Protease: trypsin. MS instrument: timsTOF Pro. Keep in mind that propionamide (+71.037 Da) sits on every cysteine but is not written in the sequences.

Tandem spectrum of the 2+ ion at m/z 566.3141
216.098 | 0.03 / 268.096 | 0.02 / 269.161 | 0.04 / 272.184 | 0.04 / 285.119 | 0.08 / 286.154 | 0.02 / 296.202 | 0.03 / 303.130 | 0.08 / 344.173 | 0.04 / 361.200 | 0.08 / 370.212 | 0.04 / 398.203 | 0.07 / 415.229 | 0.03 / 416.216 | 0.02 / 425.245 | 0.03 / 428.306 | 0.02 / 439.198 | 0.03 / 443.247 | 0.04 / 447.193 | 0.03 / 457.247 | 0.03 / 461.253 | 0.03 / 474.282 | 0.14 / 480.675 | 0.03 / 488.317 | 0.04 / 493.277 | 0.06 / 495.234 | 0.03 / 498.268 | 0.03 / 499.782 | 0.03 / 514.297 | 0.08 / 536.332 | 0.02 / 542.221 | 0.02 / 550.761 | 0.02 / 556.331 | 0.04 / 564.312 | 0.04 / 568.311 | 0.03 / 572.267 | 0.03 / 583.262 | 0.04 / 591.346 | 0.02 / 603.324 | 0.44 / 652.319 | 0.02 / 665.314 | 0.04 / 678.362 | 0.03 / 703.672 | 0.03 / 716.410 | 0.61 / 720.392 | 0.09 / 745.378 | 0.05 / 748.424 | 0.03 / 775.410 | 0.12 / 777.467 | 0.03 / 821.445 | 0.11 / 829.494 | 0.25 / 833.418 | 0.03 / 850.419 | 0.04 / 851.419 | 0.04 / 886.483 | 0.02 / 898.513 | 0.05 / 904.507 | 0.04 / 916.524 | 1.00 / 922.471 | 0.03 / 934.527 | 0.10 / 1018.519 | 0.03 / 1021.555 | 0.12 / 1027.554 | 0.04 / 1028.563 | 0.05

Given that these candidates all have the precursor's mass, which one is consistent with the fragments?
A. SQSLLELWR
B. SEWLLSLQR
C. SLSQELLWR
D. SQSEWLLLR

Select A (SQSLLELWR).

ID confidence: 99%
Fragment assignments:
y7: 916.524
y5: 716.410
y4: 603.324
y6: 829.494
y3: 474.282
y2: 361.200
b3-H2O: 285.119
b3: 303.130
b4-H2O: 398.203
y8-NH3 iso1: 1028.563
y7-H2O: 898.513
y8-NH3: 1027.554
y2-NH3: 344.173
internal SLLE: 443.247
b2: 216.098
b4: 416.216